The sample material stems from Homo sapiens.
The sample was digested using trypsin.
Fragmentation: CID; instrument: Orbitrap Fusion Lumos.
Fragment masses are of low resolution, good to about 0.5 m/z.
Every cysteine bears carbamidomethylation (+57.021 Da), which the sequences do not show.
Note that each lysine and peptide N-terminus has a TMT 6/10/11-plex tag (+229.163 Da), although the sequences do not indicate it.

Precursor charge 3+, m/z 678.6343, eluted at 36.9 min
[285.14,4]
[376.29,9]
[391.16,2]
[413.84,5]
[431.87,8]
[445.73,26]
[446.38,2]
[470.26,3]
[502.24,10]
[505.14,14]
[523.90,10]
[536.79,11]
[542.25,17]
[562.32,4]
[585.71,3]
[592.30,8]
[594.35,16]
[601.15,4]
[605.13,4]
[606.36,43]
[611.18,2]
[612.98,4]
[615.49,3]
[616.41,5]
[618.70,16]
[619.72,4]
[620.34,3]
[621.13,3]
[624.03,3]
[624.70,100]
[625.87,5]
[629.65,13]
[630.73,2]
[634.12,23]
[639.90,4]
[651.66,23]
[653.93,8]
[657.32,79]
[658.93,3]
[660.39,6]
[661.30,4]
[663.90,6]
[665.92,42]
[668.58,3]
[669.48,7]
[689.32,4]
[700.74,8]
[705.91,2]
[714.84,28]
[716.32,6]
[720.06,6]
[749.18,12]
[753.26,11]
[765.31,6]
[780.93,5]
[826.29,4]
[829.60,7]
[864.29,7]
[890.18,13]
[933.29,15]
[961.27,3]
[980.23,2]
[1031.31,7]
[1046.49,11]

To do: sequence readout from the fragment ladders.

The precursor ion at m/z 678.6343 carries charge 3+, so its neutral mass is 2032.881 Da.

y ions in order from the C-terminus, measured from water plus a proton (19.018):
y1 376.29: +357.27 = K(+229.16)
y2 505.14: +128.85 = E
y3 634.12: +128.98 = E
y4 749.18: +115.06 = D
y5 864.29: +115.11 = D
y ion 1031.31: +167.02 = an unresolved gap
From the last y ion up to MH+: 1002.58 = an unresolved gap

Beginning at a proton (1.007), read the b ions from the N-terminus:
b ion 606.36: +605.35 = an unresolved gap
b ion 753.26: +146.90 = F
b ion 890.18: +136.92 = H

From b 890.18, y 1031.31 and the neutral mass: 113.41 = L/I

Reading, N- to C-terminus: (605.35 Da)FHL(167.02 Da)DDEEK (unresolved stretches are given as masses). I and L are not distinguished.

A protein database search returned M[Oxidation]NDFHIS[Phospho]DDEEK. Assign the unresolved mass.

[TMT6plex]-M[Oxidation]ND weighs 605.268, for the gap of 605.35.
S[Phospho] weighs 166.998, for the gap of 167.02.
Peptide mass: 2032.885 Da (calculated).

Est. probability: 99%
Ions assigned: 376.29 is y1 | 445.73 is b5^2+ | 502.24 is b6^2+ | 505.14 is y2 | 523.90 is y7-H3PO4^2+ | 536.79 is b7-H3PO4^2+ | 585.71 is b7^2+ | 592.30 is y8-H3PO4^2+ | 594.35 is b8-H3PO4^2+ | 606.36 is b3 | 634.12 is y3 | 651.66 is b9-H3PO4^2+ | 665.92 is y9-H3PO4^2+ | 700.74 is b9^2+ | 714.84 is y9^2+ | 716.32 is b10-H3PO4^2+ | 749.18 is y4 | 753.26 is b4 | 765.31 is b10^2+ | 864.29 is y5 | 890.18 is b5 | 933.29 is y6-H3PO4 | 1031.31 is y6